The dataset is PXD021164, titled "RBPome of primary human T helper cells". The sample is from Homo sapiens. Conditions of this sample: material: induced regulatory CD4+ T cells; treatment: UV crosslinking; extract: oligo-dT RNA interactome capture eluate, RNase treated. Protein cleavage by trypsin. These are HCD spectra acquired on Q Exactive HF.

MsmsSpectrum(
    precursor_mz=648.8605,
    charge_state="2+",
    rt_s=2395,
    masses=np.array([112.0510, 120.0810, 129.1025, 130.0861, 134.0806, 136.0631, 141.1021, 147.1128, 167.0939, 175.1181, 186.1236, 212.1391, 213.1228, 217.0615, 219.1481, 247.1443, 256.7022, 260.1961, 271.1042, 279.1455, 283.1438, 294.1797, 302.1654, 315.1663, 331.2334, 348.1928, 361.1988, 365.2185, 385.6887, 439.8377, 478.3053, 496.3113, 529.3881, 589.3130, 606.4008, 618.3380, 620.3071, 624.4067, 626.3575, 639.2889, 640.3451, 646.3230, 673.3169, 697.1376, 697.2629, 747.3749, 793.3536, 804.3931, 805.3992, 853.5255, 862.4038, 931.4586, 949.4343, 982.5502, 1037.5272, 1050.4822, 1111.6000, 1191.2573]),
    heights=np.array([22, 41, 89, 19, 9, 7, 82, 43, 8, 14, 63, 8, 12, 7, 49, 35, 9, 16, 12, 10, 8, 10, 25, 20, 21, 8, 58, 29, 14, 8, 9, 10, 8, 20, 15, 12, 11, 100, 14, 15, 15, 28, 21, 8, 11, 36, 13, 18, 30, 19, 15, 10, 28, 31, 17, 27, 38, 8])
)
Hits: {"[+57.0215]-KEETQPPVALK": "60%", "K[+57.0215]EETQPPVALK": "30%"}
Assigned peaks, assuming the first: 129.1025 = y1-H2O, 130.0861 = y1-NH3, 147.1128 = y1, 186.1236 = b1, 260.1961 = y2, 294.1797 = PPV internal, 315.1663 = b2, 331.2334 = y3, 365.2185 = PPVA internal, 385.6887 = b6(2+), 478.3053 = PPVAL internal, 624.4067 = y6, 640.3451 = precursor-NH3(2+), 673.3169 = b5, 982.5502 = y9, 1037.5272 = b9, 1111.6000 = y10